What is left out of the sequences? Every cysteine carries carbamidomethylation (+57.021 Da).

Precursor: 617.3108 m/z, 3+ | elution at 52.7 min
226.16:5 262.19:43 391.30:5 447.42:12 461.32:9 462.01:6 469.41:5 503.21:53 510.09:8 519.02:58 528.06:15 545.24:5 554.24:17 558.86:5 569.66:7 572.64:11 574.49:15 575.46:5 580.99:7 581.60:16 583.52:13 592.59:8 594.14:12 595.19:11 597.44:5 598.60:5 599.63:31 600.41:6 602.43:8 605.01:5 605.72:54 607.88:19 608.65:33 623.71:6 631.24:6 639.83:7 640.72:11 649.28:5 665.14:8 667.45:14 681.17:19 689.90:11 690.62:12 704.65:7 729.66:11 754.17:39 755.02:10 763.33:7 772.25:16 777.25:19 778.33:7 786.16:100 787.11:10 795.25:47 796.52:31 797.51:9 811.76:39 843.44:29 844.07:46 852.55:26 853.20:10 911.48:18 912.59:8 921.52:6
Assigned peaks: 262.19: y2 | 391.30: y3 | 554.24: y4 | 667.45: y5 | 796.52: y6 | 911.48: y7 | 689.90: y11++ | 754.17: y12++ | 503.21: y12+++ | 811.76: y13++ | 574.49: y14+++ | 528.06: b9++ | 592.59: b10++ | 795.25: b13++ | 447.42: y7-H2O++ | 461.32: b8-H2O++ | 519.02: b9-H2O++ | 583.52: b10-H2O++ | 786.16: b13-H2O++ | 843.44: b14-H2O++ | 797.51: y6 M+1 | 912.59: y7 M+1
Top candidate: EVDKRPTIDEIYEDK - firm, 99%
Modified residues: none; Elemental formula: C80H128N20O30; Calculated monoisotopic mass: 1848.9105 Da; Precursor mass error: +0.0 ppm; Protein match: Serine/threonine-protein kinase PSK2 (PSK2, Q08217); Location: 1083-1097; Species: Saccharomyces cerevisiae; Precursor neutral mass: 1848.911 Da

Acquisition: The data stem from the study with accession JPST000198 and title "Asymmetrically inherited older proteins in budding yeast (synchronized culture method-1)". Derived from Saccharomyces cerevisiae. Experimental condition: material: mother cells; treatment: alpha-factor synchronization; time: one cell cycle after G1 release; fraction: fraction 3. The enzyme used for digestion was trypsin. Spectra from LTQ Orbitrap. Fragment tolerance: 0.5 m/z.